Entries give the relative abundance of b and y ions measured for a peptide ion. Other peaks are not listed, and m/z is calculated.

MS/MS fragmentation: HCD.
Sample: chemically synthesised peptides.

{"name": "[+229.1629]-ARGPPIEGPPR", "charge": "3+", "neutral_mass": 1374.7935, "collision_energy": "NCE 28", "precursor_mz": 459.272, "peaks": {"175.119": [0.180, "y1"],"185.116": [0.030, "y3^2"],"229.158": [0.170, "b2^2"],"257.669": [0.320, "b3^2"],"272.172": [0.030, "y2"],"306.195": [0.060, "b4^2"],"354.721": [0.080, "b5^2"],"369.224": [0.110, "y3"],"383.216": [0.020, "y7^2"],"411.263": [0.230, "b6^2"],"426.246": [0.710, "y4"],"431.743": [0.190, "y8^2"],"475.785": [1.000, "b7^2"],"504.295": [0.990, "b8^2"],"514.330": [0.040, "b3"],"552.822": [0.250, "b9^2"],"555.289": [0.360, "y5"],"601.348": [0.080, "b10^2"],"668.373": [0.060, "y6"],"765.425": [0.110, "y7"],"862.478": [0.070, "y8"],"919.500": [0.030, "y9"]}}

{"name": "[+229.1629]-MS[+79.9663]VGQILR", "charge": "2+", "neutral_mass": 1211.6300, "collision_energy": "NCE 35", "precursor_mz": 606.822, "peaks": {"175.119": [1.000, "y1"],"288.203": [0.120, "y2"],"361.211": [0.320, "b1"],"401.287": [0.130, "y3"],"528.209": [0.090, "b2"],"586.367": [0.210, "y5"],"684.299": [0.050, "b4"],"685.436": [0.390, "y6"],"812.357": [0.200, "b5"],"852.434": [0.040, "y7"],"925.442": [0.080, "b6"]}}

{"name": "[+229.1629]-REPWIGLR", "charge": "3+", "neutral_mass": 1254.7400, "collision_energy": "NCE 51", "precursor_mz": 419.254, "peaks": {"175.119": [1.000, "y1"],"193.639": [0.520, "b1^2"],"258.161": [0.060, "b2^2"],"288.203": [0.050, "y2"],"306.687": [0.100, "b3^2"],"345.224": [0.310, "y3"],"386.271": [0.070, "b1"],"399.727": [0.040, "b4^2"],"456.269": [0.020, "b5^2"],"458.309": [0.250, "y4"],"515.314": [0.030, "b2"],"644.388": [0.070, "y5"],"741.441": [0.060, "y6"],"798.446": [0.020, "b4"]}}

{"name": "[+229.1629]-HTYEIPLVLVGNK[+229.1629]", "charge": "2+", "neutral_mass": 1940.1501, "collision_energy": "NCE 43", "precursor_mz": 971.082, "peaks": {"367.229": [0.570, "b1"],"376.276": [0.420, "y1"],"468.277": [0.290, "b2"],"490.319": [0.160, "y2"],"547.340": [0.450, "y3"],"631.340": [0.300, "b3"],"646.409": [0.170, "y4"],"759.493": [0.140, "y5"],"760.383": [1.000, "b4"],"858.561": [0.070, "y6"],"873.467": [0.270, "b5"],"1068.698": [0.170, "y8"],"1083.604": [0.050, "b7"]}}

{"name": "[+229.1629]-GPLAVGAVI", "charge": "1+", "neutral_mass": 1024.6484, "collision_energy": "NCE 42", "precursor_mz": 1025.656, "peaks": {"231.170": [0.010, "y2"],"287.192": [0.640, "b1"],"384.244": [0.230, "b2"],"497.328": [1.000, "b3"],"568.366": [0.940, "b4"],"667.434": [0.180, "b5"],"724.456": [0.300, "b6"],"795.493": [0.070, "b7"]}}

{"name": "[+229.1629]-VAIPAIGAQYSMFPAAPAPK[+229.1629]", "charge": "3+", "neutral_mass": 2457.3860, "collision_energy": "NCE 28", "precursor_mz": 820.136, "peaks": {"376.276": [0.120, "y1"],"440.776": [0.370, "y7^2"],"473.328": [0.360, "y2"],"513.360": [0.210, "b3"],"514.311": [0.140, "y8^2"],"641.418": [0.930, "y4"],"681.450": [0.140, "b5"],"794.534": [0.320, "b6"],"880.545": [1.000, "y7"],"922.592": [0.270, "b8"],"1027.614": [0.190, "y8"],"1050.651": [0.190, "b9"],"1578.855": [0.130, "b13"]}}

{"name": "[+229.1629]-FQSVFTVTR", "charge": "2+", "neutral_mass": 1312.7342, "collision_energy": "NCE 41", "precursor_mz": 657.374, "peaks": {"175.119": [1.000, "y1"],"276.167": [0.140, "y2"],"375.235": [0.100, "y3"],"377.239": [0.430, "b1"],"476.283": [0.120, "y4"],"505.297": [0.380, "b2"],"592.329": [0.750, "b3"],"623.351": [0.140, "y5"],"691.398": [0.830, "b4"],"722.420": [0.110, "y6"],"809.452": [0.230, "y7"],"838.466": [0.510, "b5"],"937.510": [0.290, "y8"],"939.514": [0.310, "b6"],"1038.582": [0.030, "b7"]}}

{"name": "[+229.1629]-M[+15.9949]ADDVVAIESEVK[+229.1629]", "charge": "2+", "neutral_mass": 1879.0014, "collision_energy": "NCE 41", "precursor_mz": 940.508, "peaks": {"376.276": [1.000, "y1"],"377.206": [0.120, "b1"],"448.243": [0.030, "b2"],"475.344": [0.620, "y2"],"563.270": [0.060, "b3"],"604.387": [0.200, "y3"],"678.297": [0.240, "b4"],"691.419": [0.520, "y4"],"777.365": [0.140, "b5"],"820.461": [0.360, "y5"],"876.433": [0.100, "b6"],"933.545": [0.240, "y6"],"947.471": [0.090, "b7"],"1004.583": [0.350, "y7"],"1060.555": [0.030, "b8"],"1103.651": [0.190, "y8"],"1202.719": [0.160, "y9"],"1317.746": [0.090, "y10"],"1432.773": [0.040, "y11"],"1503.810": [0.060, "y12"]}}

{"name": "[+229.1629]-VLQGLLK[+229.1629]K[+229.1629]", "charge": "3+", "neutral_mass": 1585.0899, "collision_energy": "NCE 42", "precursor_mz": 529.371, "peaks": {"329.239": [1.000, "b1"],"367.270": [0.060, "y2^2"],"376.276": [0.650, "y1"],"423.812": [0.130, "y3^2"],"442.323": [0.460, "b2"],"480.355": [0.060, "y4^2"],"508.865": [0.360, "y5^2"],"570.381": [0.290, "b3"],"572.895": [0.320, "y6^2"],"605.918": [0.100, "b7^2"],"627.403": [0.270, "b4"],"629.437": [0.750, "y7^2"],"733.534": [0.130, "y2"],"740.487": [0.210, "b5"],"846.618": [0.110, "y3"],"853.571": [0.150, "b6"],"959.702": [0.020, "y4"],"1016.723": [0.150, "y5"],"1144.782": [0.040, "y6"],"1257.866": [0.040, "y7"]}}

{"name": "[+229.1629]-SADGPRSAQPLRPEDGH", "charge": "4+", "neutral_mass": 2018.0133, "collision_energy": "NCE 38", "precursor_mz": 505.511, "peaks": {"156.077": [0.510, "y1"],"213.098": [0.240, "y2"],"277.614": [0.030, "y5^2"],"317.202": [0.030, "b1"],"328.125": [0.060, "y3"],"388.239": [0.070, "b2"],"407.224": [0.040, "b6^2"],"450.740": [0.020, "b7^2"],"460.733": [0.080, "y8^2"],"486.259": [0.080, "b8^2"],"487.252": [0.020, "y13^3"],"489.274": [0.070, "b12^3"],"503.266": [1.000, "b3"],"506.259": [0.700, "y14^3"],"521.625": [0.010, "b13^3"],"550.288": [0.290, "b9^2"],"554.221": [0.120, "y5"],"560.288": [0.120, "b4"],"564.639": [0.090, "b14^3"],"598.815": [0.020, "b10^2"],"602.981": [0.730, "b15^3"],"621.989": [0.530, "b16^3"],"655.357": [0.040, "b11^2"],"681.847": [0.180, "y12^2"],"710.322": [0.020, "y6"],"758.884": [0.020, "y14^2"],"823.406": [0.010, "y7"],"920.458": [0.040, "y8"]}}